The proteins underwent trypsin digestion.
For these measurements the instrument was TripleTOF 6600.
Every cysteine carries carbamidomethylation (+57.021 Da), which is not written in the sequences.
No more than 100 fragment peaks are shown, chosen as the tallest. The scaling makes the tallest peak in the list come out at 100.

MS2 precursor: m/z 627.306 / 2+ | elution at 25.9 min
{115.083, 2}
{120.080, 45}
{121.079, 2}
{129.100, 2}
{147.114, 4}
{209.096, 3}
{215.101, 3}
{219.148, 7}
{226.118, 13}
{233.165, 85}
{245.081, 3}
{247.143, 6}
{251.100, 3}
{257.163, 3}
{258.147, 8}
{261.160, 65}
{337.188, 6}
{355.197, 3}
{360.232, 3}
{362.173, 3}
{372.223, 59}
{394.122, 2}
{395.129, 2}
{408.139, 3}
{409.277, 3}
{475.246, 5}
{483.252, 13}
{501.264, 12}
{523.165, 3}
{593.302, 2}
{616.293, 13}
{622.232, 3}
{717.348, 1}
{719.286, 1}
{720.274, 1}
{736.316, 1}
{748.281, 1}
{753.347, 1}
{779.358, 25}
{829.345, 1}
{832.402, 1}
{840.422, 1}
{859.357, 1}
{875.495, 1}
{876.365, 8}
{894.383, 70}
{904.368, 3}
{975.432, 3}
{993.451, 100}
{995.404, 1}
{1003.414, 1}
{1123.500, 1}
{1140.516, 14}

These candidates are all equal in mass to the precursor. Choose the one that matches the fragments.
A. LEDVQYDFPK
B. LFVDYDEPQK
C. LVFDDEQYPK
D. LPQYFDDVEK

Answer B: LFVDYDEPQK.

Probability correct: 99%
Interpreted peaks: immonium F (120.080), y1 (147.114), internal-VD (215.101), internal-FV-CO (219.148), internal-PQ (226.118), a2 (233.165), internal-FV (247.143), y2-H2O (257.163), y2-NH3 (258.147), b2 (261.160), y3-NH3 (355.197), b3 (360.232), internal-FVD (362.173), y3 (372.223), internal-DYD (394.122), internal-YDE (408.139), b4 (475.246), y4-H2O (483.252), y4 (501.264), internal-DYDE (523.165), y5 (616.293), b6 (753.347), y6 (779.358), y7-H2O (876.365), y7 (894.383), y8-H2O (975.432), y8 (993.451), y9-NH3 (1123.500), y9 (1140.516)